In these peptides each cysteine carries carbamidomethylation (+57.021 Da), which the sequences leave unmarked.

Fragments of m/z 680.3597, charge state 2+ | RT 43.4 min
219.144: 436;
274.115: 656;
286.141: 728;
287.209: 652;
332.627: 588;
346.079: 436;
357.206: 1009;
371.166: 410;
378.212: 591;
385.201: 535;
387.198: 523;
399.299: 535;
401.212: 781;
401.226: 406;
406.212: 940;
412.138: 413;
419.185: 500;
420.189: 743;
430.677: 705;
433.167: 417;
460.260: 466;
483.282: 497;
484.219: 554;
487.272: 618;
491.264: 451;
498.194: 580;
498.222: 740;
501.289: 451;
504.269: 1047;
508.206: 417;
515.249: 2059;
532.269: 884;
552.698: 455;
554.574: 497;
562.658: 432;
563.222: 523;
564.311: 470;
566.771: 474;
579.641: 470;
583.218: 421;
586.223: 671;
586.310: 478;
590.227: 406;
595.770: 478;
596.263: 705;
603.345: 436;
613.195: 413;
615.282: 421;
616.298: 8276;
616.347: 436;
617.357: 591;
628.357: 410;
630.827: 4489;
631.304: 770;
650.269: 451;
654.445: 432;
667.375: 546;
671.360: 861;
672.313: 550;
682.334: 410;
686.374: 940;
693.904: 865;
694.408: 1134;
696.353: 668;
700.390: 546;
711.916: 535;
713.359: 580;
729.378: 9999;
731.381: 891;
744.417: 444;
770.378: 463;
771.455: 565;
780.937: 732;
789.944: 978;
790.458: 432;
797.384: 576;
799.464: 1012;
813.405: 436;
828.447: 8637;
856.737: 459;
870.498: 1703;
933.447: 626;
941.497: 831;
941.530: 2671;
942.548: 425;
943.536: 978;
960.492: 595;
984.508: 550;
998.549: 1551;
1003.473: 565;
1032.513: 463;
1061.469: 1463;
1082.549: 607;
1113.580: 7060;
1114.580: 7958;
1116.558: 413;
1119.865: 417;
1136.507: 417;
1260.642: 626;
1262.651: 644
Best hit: VFN[+0.9840]GLVLTNPER, probability 99%
Monoisotopic mass: 1358.7194 Da | Precursor mass error: -10.7 ppm | Explained intensity: 56% | Bond coverage: 9 of 11 | Residues the ladder does not order: P10-R12
Fragment annotation:
401.212,y3
515.249,y4
616.298,y5
729.378,y6
828.447,y7
941.530,y8
998.549,y9
1113.580,y10
1260.642,y11
630.827,y11²⁺
419.185,b4
532.269,b5
744.417,b7
498.222,y4-NH3
406.212,y7-NH3²⁺
491.264,y9-NH3²⁺
941.497,b9-H2O
219.144,a2
671.360,p-H2O²⁺
385.201,int N[+0.9840]GLV
1114.580,y10 M+1

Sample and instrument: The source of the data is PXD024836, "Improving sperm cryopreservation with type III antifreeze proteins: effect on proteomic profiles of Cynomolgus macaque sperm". The study asks how antifreeze protein III (AFP III) protects cynomolgus macaque sperm during cryopreservation. Sperm proteomes of three groups were compared: fresh sperm, sperm frozen-thawed without AFP III, and sperm frozen-thawed with 0.1 µg/ml AFP III. The sample: organism: Macaca fascicularis; material: sperm. Proteins were proteolysed with trypsin. For these measurements the instrument was timsTOF Pro.